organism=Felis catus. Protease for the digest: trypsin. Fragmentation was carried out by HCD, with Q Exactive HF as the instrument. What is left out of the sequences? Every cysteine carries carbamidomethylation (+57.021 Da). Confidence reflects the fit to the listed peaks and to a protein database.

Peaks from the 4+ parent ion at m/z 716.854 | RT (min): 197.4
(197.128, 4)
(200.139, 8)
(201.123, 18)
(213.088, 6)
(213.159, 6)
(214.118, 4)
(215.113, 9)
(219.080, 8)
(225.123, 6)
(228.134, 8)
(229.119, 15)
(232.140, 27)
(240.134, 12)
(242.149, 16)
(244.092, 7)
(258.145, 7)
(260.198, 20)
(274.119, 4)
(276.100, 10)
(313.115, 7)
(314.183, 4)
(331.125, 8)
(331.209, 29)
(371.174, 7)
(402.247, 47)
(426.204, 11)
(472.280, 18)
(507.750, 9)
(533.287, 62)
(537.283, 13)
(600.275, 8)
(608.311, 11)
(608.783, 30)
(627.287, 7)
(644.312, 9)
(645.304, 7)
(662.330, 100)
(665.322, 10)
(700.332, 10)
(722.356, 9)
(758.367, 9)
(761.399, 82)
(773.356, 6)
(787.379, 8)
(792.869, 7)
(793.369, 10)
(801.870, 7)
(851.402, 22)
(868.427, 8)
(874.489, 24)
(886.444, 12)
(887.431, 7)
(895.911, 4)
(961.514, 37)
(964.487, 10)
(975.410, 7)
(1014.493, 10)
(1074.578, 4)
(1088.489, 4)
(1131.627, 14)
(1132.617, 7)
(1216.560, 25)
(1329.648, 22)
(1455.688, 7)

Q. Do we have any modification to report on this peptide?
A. No reportable modification.

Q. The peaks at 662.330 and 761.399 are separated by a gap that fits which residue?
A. A difference of 99.069 is observed; it matches valine (V), residue mass 99.068.

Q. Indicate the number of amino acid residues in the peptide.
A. A total of 26 residues.

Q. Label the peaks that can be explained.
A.
VQ-CO internal	200.139
LS internal	201.123
LV internal	213.159
y2-NH3	215.113
SM internal	219.080
b2-NH3	225.123
VQ internal	228.134
DI internal	229.119
y2	232.140
GLS-H2O internal	240.134
b2	242.149
GLS internal	258.145
WS internal	274.119
SMG internal	276.100
QSD-H2O internal	313.115
y3-NH3	314.183
QSD internal	331.125
y3	331.209
y4	402.247
b9²⁺	507.750
y5	533.287
b5	537.283
b11-NH3²⁺	600.275
b11²⁺	608.783
y6-H2O	644.312
y6-NH3	645.304
y6	662.330
b12²⁺	665.322
b6	700.332
b13²⁺	758.367
y7	761.399
b7	787.379
b14-H2O²⁺	792.869
b14-NH3²⁺	793.369
b14²⁺	801.870
b8-H2O	868.427
y8	874.489
b8	886.444
b16²⁺	895.911
y9	961.514
b9	1014.493
y11	1131.627
b11	1216.560
b12	1329.648

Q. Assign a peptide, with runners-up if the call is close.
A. LQGTHYSVQSDIWSMGLSLVEMAVGR
Posterior probability: 99%

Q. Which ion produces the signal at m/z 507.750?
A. The ion observed at m/z 507.750 is b9²⁺. It represents the first 9 residues (LQGTHYSVQ), charge 2+.